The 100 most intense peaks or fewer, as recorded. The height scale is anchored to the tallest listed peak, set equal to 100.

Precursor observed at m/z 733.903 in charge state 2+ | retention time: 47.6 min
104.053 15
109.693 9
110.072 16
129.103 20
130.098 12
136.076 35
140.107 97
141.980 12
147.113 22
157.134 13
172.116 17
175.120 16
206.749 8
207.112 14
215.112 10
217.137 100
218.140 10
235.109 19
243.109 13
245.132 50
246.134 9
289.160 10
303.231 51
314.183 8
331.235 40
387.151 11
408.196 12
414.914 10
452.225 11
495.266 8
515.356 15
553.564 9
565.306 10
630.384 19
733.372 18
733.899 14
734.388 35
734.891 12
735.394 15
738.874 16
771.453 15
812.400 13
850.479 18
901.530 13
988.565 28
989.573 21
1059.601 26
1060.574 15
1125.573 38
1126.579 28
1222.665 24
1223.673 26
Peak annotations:
| m/z | ion |
|---|---|
| 104.053 | Imm-M |
| 129.103 | y1-H2O |
| 136.076 | Imm-Y |
| 147.113 | y1 |
| 207.112 | int. YA-CO |
| 217.137 | a2 |
| 218.140 | a2 isotope |
| 235.109 | int. YA |
| 245.132 | b2 |
| 246.134 | b2 isotope |
| 331.235 | y2 |
| 408.196 | b3 |
| 515.356 | y4 |
| 630.384 | y5 |
| 733.899 | p++ |
| 901.530 | y7 |
| 988.565 | y8 |
| 989.573 | y8 isotope |
| 1059.601 | y9 |
| 1222.665 | y10 |
| 1223.673 | y10 isotope |
ID: MIYASSK(+56.03)DAIK(+56.03)K, probability 90%
Elemental formula: C66H111N15O20S
Explained intensity: 48%
Bonds covered: 8 of 11
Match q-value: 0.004

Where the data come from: Sampled organism(s): Homo sapiens. Recorded for this sample: run type: blank. Protease for the digest: trypsin. Run on Q Exactive HF, fragmented with HCD.